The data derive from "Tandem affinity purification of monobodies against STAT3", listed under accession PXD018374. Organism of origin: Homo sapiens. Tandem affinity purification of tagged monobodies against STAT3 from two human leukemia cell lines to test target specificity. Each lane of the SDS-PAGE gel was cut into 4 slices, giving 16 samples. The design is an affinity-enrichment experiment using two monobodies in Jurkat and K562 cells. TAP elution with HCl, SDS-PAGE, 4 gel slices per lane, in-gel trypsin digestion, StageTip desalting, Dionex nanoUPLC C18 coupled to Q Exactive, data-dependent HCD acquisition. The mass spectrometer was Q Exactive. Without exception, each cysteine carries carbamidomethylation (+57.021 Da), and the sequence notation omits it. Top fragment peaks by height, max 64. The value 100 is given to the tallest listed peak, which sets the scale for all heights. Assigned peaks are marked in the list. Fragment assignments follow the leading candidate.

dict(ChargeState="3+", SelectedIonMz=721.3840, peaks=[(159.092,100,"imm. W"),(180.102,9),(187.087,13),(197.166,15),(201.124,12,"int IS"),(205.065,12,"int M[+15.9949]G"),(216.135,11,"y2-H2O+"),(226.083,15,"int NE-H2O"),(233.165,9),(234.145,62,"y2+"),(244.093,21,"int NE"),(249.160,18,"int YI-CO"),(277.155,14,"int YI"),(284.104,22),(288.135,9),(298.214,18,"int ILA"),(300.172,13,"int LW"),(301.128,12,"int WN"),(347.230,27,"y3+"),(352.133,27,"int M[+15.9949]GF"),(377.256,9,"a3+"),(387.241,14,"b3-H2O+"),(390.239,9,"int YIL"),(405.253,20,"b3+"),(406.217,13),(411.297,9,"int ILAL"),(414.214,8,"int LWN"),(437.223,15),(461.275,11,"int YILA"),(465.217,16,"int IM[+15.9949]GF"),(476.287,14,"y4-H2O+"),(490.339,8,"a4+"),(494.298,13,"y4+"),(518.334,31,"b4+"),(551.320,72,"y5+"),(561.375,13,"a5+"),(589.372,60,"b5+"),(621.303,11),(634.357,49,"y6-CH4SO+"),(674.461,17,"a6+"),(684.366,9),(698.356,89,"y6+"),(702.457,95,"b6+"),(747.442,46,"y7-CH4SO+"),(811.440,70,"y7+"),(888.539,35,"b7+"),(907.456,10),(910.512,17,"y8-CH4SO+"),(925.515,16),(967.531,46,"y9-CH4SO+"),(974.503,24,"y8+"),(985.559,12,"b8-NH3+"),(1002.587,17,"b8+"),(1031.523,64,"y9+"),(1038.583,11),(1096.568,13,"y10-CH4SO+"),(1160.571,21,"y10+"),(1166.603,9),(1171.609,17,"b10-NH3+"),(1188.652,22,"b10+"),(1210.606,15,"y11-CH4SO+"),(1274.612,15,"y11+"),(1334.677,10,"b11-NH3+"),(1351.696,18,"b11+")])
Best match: KYILALWNEGYIM[+15.9949]GFISK (0.99)
Elemental formula: C104H156N22O26S | Bonds covered: 14 of 17 | Measured neutral mass: 2161.130 Da | Residues the ladder does not order: K1-I3, S17-K18